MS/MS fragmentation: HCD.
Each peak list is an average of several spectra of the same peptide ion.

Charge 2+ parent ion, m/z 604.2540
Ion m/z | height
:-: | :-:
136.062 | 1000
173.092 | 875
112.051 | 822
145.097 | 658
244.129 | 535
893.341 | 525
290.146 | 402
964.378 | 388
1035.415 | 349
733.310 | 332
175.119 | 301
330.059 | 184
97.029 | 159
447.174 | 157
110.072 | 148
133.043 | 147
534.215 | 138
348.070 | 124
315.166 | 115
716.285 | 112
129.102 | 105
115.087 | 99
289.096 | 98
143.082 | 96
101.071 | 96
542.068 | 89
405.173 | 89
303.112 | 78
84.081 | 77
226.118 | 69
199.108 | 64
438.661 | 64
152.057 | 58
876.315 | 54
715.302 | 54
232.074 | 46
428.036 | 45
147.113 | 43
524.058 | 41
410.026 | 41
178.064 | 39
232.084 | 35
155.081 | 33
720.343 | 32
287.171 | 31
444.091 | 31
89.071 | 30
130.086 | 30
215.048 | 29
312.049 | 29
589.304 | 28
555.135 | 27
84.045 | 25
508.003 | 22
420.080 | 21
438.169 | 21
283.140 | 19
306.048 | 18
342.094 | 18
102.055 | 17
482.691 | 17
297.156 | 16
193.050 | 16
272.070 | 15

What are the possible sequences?
#1 TAAAC[Carbamidomethyl]QAEDDR, almost certain

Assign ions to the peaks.
immonium E-H2O 84.045
immonium Q 101.071
immonium E 102.055
int(AA-CO) 115.087
immonium C(cam) 133.043
int(AA) 143.082
a2 145.097
b2-H2O 155.081
b2 173.092
y1 175.119
b3-H2O 226.118
int(AC[Carbamidomethyl]) 232.074
b3 244.129
a4 287.171
int(C[Carbamidomethyl]Q) 289.096
y2 290.146
b4-H2O 297.156
int(AAC[Carbamidomethyl]) 303.112
b4 315.166
y3 405.173
y7-H2O 2+ 438.169
y7-NH3 2+ 438.661
y7 2+ 447.174
y8 2+ 482.691
y4 534.215
y6-H2O 715.302
y6-NH3 716.285
y6 733.310
y7-NH3 876.315
y7 893.341
y8 964.378
y9 1035.415

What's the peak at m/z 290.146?
The peak at m/z 290.146 comes from y2, that is, the last 2 residues (DR), charge 1+.

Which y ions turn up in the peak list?
y1, y2, y3, y4, y6, y7, y8 and y9.

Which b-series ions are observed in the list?
b2, b3 and b4.